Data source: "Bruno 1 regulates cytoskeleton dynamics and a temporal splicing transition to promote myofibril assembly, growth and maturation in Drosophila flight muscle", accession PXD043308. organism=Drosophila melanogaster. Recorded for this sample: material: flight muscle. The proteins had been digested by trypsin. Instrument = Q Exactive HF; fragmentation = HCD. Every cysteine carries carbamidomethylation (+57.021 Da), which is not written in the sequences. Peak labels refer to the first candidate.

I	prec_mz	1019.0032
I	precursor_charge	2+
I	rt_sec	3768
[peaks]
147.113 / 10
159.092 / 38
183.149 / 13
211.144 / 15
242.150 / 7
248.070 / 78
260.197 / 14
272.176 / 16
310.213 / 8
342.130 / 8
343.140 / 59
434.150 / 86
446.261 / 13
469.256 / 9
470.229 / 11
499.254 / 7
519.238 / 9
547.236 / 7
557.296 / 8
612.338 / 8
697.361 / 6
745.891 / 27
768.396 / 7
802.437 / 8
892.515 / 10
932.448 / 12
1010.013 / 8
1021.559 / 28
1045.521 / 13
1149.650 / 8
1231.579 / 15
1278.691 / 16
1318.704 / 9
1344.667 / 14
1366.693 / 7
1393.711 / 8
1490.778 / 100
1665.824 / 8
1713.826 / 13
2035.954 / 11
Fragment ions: y1 at 147.113; immonium W at 159.092; int(IP-28) at 183.149; int(IP) at 211.144; b2 at 248.070; y2 at 260.197; int(PDE) at 342.130; b3 at 434.150; y4 at 446.261; a4 at 519.238; b4 at 547.236; y12^2+ at 697.361; y13^2+ at 745.891; y14^2+ at 802.437; y8 at 892.515; y9 at 1021.559; y10 at 1149.650; y11 at 1278.691; y12 at 1393.711; y13 at 1490.778
Proposed sequence: SCWIPDEKEGYLLGEIK
Confidence: very strong, 99%
Lower-ranked matches: nothing close
Modified residues: only the fixed ones | Formula: C92H141N21O29S | Monoisotopic mass: 2035.9925 Da | Intensity explained: 67% | Bonds covered: 11 of 16 | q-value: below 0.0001 | Order not shown by the fragments: S1-C2, G10-L13, G14-E15